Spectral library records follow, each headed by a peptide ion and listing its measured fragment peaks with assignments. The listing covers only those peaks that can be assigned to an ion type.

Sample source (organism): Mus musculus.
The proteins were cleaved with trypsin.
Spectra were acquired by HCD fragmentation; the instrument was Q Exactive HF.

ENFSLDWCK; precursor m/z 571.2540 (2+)
<peaks>
120.081 100 (immonium F)
147.113 48 (y1)
129.103 43 (y1-H2O)
751.345 31 (y6)
130.086 28 (y1-NH3)
102.055 26 (a1)
551.228 23 (y4)
664.315 21 (y5)
436.198 21 (y3)
226.082 18 (b2-H2O)
159.092 17 (immonium W)
250.122 15 (y2)
201.124 15 (internal-SL)
244.093 14 (b2)
898.415 13 (y7)
267.111 11 (y4-H2O^2+)
173.129 9 (internal-SL-CO)
</peaks>
Match confidence: 0.99

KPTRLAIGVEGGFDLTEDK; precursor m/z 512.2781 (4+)
<peaks>
120.081 100 (immonium F)
492.229 36 (y4)
129.102 29 (y1-H2O)
262.140 28 (y2)
720.340 26 (y6)
590.347 26 (b12^2+)
468.803 23 (b9^2+)
147.113 21 (y1)
201.123 21 (internal-VE-CO)
605.314 19 (y5)
130.087 13 (y1-NH3)
102.055 12 (immonium E)
561.838 11 (b11^2+)
373.171 11 (y3-H2O)
419.268 10 (b8^2+)
391.183 10 (y3)
533.326 8 (b10^2+)
263.103 7 (internal-FD)
837.530 7 (b8)
229.118 6 (internal-VE)
780.513 6 (b7)
</peaks>
Match confidence: 0.99

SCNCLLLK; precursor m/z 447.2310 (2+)
<peaks>
163.053 100 (a2)
147.113 47 (y1)
331.143 37 (internal-NCL)
703.416 31 (y6)
129.102 31 (y1-H2O)
260.196 30 (y2)
191.048 29 (b2)
130.086 26 (y1-NH3)
444.227 18 (internal-NCLL)
373.281 17 (y3)
589.374 14 (y5)
806.425 11 (y7)
218.059 11 (internal-CN)
330.184 8 (internal-CLL)
486.365 8 (y4)
686.388 8 (y6-NH3)
434.151 7 (internal-CNCL)
789.399 7 (y7-NH3)
199.180 6 (internal-LL-CO)
227.174 6 (internal-LL)
321.067 5 (internal-CNC)
</peaks>
Match confidence: 0.99

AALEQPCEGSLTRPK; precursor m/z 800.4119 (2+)
<peaks>
1087.556 100 (y10)
256.165 22 (b3)
385.208 20 (b4)
599.801 17 (y11-NH3^2+)
243.134 16 (internal-LE)
544.281 13 (y10^2+)
1215.615 12 (y11)
758.450 12 (y7)
599.305 10 (y11-H2O^2+)
371.192 10 (internal-LEQ)
258.109 8 (internal-EQ)
513.266 8 (b5)
1198.594 7 (y11-NH3)
240.097 7 (internal-EQ-H2O)
1344.659 6 (y12)
143.082 6 (b2)
357.216 6 (a4)
990.507 6 (y9)
1070.530 5 (y10-NH3)
244.166 5 (y2)
729.877 4 (y13^2+ isotope)
729.376 4 (y13^2+)
101.072 4 (immonium Q)
887.496 4 (y8)
442.229 4 (internal-ALEQ)
501.313 3 (y4)
608.311 3 (y11^2+)
314.169 3 (internal-ALE)
185.129 3 (internal-AL)
</peaks>
Match confidence: 0.99